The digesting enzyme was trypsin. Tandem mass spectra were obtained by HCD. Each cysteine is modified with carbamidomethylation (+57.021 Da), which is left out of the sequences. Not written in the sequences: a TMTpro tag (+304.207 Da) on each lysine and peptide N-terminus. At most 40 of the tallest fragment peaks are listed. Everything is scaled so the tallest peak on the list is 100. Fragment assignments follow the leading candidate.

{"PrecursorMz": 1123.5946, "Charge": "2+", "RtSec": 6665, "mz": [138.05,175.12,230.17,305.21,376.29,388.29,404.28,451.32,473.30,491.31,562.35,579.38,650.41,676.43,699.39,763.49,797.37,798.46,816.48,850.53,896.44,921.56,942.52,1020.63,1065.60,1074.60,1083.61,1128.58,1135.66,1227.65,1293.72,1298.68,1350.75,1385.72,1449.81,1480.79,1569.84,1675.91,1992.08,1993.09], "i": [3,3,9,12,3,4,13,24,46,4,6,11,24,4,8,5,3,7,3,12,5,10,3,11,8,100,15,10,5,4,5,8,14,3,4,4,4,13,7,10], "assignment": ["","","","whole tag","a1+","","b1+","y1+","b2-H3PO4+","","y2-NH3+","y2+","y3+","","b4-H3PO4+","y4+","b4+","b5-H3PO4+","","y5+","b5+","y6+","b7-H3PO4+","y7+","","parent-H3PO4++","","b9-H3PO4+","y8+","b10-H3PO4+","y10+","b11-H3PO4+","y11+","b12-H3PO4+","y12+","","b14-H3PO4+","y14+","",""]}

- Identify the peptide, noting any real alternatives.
  VS[Phospho]PEVGSADVASIAQK 99%

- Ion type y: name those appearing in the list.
  y1, y2, y3, y4, y5, y6, y7, y8, y10, y11, y12 and y14.

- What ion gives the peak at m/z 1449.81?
  m/z 1449.81 is assigned as y12+, that is, the last 12 residues (VGSADVASIAQK), charge 1+.

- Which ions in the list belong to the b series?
  b1, b4 and b5.

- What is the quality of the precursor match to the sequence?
  Calc. m/z 1123.5999, error -4.7 ppm.